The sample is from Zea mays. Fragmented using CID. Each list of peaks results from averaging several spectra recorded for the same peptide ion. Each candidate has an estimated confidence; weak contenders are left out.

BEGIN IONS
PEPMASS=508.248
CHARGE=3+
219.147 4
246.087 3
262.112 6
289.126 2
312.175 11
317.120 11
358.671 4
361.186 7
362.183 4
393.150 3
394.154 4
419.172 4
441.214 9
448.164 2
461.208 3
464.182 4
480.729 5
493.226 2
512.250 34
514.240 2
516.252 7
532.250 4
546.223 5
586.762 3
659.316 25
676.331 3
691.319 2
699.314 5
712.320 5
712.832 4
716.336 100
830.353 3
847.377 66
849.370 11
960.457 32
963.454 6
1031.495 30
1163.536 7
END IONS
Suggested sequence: VFNMALMGFAEHR [0.99]
Modified residues: none
Formula: C68H103N19O17S2
Backbone bonds with an ion: 10 of 12
Residues the ladder does not order: F2-N3, H12-R13
Peak identities: 219.147 a(2), 246.087 internal NM, 262.112 internal FN, 312.175 y(2), 317.120 internal NMA, 358.671 y(6)++, 361.186 b(3), 393.150 internal FNM, 441.214 y(3), 464.182 internal FNMA, 480.729 y(8)++, 512.250 y(4), 516.252 y(9)++, 546.223 b(5)-NH3, 659.316 y(5), 676.331 b(6), 699.314 y(6)-NH3, 712.320 y(12)++, 712.832 y(12)++ isotope, 716.336 y(6), 830.353 y(7)-NH3, 847.377 y(7), 960.457 y(8), 1031.495 y(9)